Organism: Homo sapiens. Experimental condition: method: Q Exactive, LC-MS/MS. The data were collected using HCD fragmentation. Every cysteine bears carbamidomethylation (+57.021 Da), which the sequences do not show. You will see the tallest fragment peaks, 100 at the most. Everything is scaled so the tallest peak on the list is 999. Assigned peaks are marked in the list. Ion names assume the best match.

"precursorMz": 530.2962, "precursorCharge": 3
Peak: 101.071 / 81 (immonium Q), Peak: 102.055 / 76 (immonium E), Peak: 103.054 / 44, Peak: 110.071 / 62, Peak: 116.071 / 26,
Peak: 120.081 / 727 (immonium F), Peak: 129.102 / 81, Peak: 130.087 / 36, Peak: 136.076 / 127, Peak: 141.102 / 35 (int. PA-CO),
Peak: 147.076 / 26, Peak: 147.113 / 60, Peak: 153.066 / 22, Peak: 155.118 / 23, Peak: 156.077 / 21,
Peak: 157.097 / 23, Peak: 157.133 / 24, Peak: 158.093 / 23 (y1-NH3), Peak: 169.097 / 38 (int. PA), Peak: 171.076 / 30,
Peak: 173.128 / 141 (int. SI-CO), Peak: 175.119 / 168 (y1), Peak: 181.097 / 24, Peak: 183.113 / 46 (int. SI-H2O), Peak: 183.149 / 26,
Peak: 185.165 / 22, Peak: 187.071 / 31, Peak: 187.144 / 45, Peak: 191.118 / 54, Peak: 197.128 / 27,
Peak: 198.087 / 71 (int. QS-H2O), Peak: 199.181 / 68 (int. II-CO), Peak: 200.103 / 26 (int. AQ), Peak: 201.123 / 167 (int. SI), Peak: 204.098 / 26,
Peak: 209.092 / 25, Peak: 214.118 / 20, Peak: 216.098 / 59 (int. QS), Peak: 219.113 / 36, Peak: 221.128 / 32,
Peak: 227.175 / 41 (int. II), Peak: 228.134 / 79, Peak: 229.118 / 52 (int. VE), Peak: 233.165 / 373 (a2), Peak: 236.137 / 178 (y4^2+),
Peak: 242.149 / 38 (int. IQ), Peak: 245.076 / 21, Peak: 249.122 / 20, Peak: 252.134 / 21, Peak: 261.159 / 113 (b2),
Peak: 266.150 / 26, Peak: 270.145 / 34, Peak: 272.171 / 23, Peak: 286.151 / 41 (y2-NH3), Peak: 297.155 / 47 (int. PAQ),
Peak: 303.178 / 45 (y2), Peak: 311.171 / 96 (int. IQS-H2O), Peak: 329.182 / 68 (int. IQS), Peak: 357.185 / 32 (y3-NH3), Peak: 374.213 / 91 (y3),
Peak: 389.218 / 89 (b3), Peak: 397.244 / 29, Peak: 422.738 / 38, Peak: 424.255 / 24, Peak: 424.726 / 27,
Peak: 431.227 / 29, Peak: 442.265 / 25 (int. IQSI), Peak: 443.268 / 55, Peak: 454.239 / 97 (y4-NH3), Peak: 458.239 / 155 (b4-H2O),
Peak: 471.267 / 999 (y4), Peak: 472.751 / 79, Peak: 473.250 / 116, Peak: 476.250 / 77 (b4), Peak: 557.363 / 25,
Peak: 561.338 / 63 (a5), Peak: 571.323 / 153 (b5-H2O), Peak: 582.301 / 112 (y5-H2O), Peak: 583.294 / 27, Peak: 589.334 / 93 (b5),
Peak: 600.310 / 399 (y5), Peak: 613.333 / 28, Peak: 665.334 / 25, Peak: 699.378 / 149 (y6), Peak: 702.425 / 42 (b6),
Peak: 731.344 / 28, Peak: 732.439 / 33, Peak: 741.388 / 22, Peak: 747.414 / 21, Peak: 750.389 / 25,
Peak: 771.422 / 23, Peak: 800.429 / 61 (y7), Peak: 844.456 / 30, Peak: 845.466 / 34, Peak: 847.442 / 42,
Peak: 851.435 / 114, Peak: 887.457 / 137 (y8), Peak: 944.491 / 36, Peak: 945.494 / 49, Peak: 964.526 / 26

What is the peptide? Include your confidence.
FIQSIISTVEPAQR
Match confidence: almost certain, 99%

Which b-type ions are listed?
b2, b3, b4, b5 and b6.